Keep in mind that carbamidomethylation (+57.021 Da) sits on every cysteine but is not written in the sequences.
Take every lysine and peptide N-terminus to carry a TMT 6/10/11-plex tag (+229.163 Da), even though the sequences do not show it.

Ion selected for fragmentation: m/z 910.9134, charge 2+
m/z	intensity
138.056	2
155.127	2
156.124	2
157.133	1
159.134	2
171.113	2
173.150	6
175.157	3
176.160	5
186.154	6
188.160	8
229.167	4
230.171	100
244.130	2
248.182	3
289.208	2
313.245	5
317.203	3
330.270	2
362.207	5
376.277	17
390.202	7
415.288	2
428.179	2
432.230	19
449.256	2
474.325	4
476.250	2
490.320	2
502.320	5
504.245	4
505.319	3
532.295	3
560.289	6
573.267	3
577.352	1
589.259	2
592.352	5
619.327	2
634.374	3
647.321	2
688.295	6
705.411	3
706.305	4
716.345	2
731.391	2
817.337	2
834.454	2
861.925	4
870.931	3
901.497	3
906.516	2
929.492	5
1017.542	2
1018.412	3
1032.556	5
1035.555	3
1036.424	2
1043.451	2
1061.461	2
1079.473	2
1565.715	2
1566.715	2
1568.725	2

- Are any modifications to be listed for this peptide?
  Reportable modification: yes; phosphorylation on S3.

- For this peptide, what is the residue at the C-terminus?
  That is lysine (K).

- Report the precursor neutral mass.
  Applying (m/z − 1.00728) × 2 yields 1819.812 Da.

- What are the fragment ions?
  {"376.277": "y1+", "505.319": "y2+", "592.352": "y3+", "906.516": "y6+", "1035.555": "y7+", "390.202": "b1+", "504.245": "b2+", "1017.542": "y7-H2O+", "573.267": "b3-H3PO4+", "688.295": "b4-H3PO4+", "817.337": "b5-H3PO4+", "1018.412": "b7-H3PO4+", "362.207": "a1+", "476.250": "a2+", "861.925": "precursor-H3PO4++", "230.171": "whole tag"}

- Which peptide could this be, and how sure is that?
  CNS(+79.97)DESNLSEK (0.98)